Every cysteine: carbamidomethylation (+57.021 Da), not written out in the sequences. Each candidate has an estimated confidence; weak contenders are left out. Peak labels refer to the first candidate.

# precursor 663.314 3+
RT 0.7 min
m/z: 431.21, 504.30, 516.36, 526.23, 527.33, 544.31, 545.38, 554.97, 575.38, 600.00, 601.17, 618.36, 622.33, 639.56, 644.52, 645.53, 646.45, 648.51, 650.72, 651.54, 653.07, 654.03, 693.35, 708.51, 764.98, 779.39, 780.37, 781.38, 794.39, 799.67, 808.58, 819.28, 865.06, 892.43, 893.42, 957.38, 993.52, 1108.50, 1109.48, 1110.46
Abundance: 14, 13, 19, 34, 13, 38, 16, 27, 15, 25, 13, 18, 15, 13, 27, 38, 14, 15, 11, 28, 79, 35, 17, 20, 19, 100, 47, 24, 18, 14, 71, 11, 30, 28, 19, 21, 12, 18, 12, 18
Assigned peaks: 808.58 (y_15++); 865.06 (y_16++); 651.54 (y_12++); 957.38 (y_9); 708.51 (y_13++); 516.36 (b_10++); 764.98 (y_14++); 794.39 (y_8); 693.35 (y_7); 648.51 (b_12++); 622.33 (y_6); 639.56 (b_12-H2O++)
Top hit: DGSISINTTK[+14.0157]YTADDGTSK - high, 85% / other - very low, 15%
Modified residues: methylation on K10 | Formula: C82H134N22O35 | Bonds covered: 9 of 18 | Precursor neutral mass: 1986.920 Da | Order taken from the database: D1-S3, T8-K10, D14-K19

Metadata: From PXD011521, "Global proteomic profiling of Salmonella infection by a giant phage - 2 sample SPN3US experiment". The protease used was trypsin. Spectrometer: LTQ Orbitrap Velos. Low-resolution MS/MS; allow 0.5 m/z on fragment masses.